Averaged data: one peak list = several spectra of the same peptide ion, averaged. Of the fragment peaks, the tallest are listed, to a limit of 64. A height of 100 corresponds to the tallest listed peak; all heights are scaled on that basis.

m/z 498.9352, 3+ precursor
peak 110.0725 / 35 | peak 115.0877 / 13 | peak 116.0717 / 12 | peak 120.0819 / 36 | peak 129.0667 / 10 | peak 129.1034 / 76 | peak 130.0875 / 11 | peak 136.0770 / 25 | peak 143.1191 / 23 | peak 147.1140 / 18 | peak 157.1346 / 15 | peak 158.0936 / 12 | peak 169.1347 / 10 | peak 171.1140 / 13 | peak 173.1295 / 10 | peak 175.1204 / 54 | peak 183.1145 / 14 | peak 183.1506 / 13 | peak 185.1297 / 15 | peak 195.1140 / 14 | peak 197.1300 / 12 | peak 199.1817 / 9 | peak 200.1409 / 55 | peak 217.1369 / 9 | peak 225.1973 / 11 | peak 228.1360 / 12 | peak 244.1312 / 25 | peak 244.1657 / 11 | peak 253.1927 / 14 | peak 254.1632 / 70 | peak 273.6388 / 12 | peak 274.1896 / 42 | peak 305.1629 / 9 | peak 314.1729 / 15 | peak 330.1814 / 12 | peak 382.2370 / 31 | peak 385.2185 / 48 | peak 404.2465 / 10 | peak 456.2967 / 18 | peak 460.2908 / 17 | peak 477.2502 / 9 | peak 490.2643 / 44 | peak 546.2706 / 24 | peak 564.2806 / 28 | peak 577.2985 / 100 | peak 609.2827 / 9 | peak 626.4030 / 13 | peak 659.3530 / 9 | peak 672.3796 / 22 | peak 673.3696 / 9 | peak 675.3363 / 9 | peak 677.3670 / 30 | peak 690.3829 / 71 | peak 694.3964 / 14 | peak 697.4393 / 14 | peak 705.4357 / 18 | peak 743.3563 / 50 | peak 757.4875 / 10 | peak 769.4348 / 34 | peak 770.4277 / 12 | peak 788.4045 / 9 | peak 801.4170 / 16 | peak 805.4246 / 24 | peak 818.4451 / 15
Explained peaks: imm. F (120.0819) | y1-NH3 (158.0936) | y1 (175.1204) | b5-H2O(2+) (273.6388) | y2 (274.1896) | b3 (330.1814) | y3-H2O (385.2185) | b4 (477.2502) | y4 (490.2643) | b5-H2O (546.2706) | b5 (564.2806) | y5 (577.2985) | b6-H2O (659.3530) | y6-H2O (672.3796) | y12-NH3(2+) (675.3363) | b6 (677.3670) | y6 (690.3829) | b7-NH3 (788.4045) | y7-NH3 (801.4170) | b7 (805.4246) | y7 (818.4451)
Peptide: KSNFSLQLSSEVR (confident, 99%)
Modifications: none | Chemical formula: C64H107N19O22 | Calculated mass: 1493.7838 Da | Intensity explained: 43% | Bond coverage: 9 of 12 | Species: Escherichia coli | Order not fixed by the main ion series: K1-N3, S10-E11

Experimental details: The sample material stems from Escherichia coli. Fragmentation: HCD.